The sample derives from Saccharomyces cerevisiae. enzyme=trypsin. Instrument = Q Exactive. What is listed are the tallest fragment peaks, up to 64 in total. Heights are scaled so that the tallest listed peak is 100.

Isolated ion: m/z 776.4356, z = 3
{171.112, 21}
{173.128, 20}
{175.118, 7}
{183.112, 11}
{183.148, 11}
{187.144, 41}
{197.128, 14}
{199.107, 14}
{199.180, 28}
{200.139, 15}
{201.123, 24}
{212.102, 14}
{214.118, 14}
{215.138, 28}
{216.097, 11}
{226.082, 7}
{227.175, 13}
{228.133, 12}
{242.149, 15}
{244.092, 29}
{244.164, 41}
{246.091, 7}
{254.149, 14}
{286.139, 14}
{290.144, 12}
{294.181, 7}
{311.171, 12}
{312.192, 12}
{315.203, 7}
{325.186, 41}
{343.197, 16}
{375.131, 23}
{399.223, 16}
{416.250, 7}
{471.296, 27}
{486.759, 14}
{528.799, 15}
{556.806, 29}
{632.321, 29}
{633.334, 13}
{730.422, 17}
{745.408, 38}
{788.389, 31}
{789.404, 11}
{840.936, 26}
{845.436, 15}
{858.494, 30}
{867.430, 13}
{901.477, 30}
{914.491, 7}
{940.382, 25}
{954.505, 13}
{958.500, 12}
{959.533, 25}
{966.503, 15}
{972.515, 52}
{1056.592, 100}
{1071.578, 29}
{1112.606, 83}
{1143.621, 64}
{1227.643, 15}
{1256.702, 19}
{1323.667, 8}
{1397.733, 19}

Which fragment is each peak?
y2 +PK at 244.164 | y3 +A at 315.203 | y4 +T at 416.250 | y6 +SE at 632.321 | y7 +I at 745.408 | y8 +L at 858.494 | y9 +T at 959.533 | y10 +P at 1056.592 | y10 2+ at 528.799 | y11 +S at 1143.621 | y12 +L at 1256.702 | b2 +II at 227.175 | b9 at 788.389 | b10 +I at 901.477 | b11 +A at 972.515 | b12 +V at 1071.578 | y4-NH3 at 399.223 | b11-H2O at 954.505 | a2 at 199.180 | internal GI at 171.112 | internal IS-CO at 173.128 | internal IS-H2O at 183.112 | internal TL-CO at 187.144 | internal TL-H2O at 197.128 | internal PT at 199.107 | internal IS at 201.123 | internal GVG at 214.118 | internal TL at 215.138 | internal GGI at 228.133 | internal GIA at 242.149 | internal SPT at 286.139 | internal PTL-H2O at 294.181 | internal PTL at 312.192

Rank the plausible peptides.
IISGM[+15.9949]GVGGIAVLSPTLISETAPK
Reliability: 0.99

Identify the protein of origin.
High-affinity glucose transporter HXT2 (HXT2, P23585), residues 166 to 189.